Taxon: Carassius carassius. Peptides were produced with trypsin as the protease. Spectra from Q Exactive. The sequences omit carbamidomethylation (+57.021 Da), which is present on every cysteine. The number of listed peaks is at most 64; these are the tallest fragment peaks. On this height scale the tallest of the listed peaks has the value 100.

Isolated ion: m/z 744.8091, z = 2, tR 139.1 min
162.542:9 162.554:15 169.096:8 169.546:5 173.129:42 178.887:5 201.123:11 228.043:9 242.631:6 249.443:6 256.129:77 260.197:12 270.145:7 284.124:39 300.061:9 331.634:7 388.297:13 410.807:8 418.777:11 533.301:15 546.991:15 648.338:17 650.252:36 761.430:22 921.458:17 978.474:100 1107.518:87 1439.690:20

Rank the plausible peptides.
DS[+79.9663]VEGCLDCLLK
Probability correct: 99%

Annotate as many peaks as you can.
260.197 -> y2, 648.338 -> y5, 761.430 -> y6, 921.458 -> y7, 978.474 -> y8, 1107.518 -> y9, 284.124 -> b3-H3PO4

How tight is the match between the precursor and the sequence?
Expected m/z 744.8091; deviation -0.1 ppm.

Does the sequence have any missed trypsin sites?
None were missed.

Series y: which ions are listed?
y2, y5, y6, y7, y8 and y9.